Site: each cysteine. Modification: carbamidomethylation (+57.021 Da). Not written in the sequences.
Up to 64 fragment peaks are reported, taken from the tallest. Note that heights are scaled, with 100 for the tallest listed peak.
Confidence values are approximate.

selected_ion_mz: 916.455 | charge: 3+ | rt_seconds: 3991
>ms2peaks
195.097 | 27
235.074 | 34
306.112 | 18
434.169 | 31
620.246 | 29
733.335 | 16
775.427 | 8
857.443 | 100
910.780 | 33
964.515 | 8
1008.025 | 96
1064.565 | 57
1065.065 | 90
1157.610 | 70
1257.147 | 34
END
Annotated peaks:
y18++ 857.443
y21++ 1008.025
y22++ M+1 1065.065
y23++ 1157.610
y22++ 1064.565
y25++ 1257.147
b2+ 235.074
p-NH3+++ 910.780
b4+ 434.169
b5+ 620.246
b3+ 306.112
b6+ 733.335
y20++ 964.515
y9+ 775.427
Possible sequences:
- SM(ox)AQWLSTLPIHNFSATALTAGGTGAK	90%
Mods: oxidation on M2 | Elemental formula: C121H191N33O38S | Theoretical neutral mass: 2746.3749 Da | Explained intensity: 96% | Bonds covered: 8 of 26 | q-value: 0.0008 | Source protein: Pseudouridylate synthase 1 homolog (PUS1, Q9Y606) | Organism: Homo sapiens

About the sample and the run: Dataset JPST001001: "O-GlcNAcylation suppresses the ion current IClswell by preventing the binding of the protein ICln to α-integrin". Sampled organism(s): Homo sapiens. Enzyme used for proteolysis: trypsin. What were the spectra measured on? Q Exactive.